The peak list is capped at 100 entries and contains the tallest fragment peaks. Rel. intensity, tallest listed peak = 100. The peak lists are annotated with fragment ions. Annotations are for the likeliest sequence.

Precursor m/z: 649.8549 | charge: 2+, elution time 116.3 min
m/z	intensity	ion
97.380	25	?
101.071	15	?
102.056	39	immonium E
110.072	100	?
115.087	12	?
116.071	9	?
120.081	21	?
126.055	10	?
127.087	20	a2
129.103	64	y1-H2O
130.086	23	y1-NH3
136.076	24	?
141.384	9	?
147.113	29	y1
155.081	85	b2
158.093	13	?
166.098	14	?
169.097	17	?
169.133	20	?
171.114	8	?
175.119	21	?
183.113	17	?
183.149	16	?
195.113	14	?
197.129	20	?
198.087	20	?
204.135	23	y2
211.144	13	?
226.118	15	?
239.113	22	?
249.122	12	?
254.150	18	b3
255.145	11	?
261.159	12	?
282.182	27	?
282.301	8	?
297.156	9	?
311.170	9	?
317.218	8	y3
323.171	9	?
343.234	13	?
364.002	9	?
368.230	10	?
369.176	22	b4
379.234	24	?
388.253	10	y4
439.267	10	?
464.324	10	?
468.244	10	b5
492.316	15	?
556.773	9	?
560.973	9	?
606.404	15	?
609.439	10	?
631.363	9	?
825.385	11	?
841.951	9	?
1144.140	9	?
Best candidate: PGVDVAGSVEALGK (secure)
Mass error: +5.7 ppm; Share of listed intensity explained: 33%; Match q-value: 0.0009; Observed mass: 1297.695 Da; Termini: one end was not made by the enzyme

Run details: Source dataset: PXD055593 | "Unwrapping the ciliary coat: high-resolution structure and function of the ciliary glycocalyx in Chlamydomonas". Organism(s): Chlamydomonas reinhardtii. The sample: strain: M32; genotype: wild type; material: isolated cilia. The digesting enzyme was trypsin. Spectra were acquired by HCD fragmentation; the instrument was Q Exactive HF.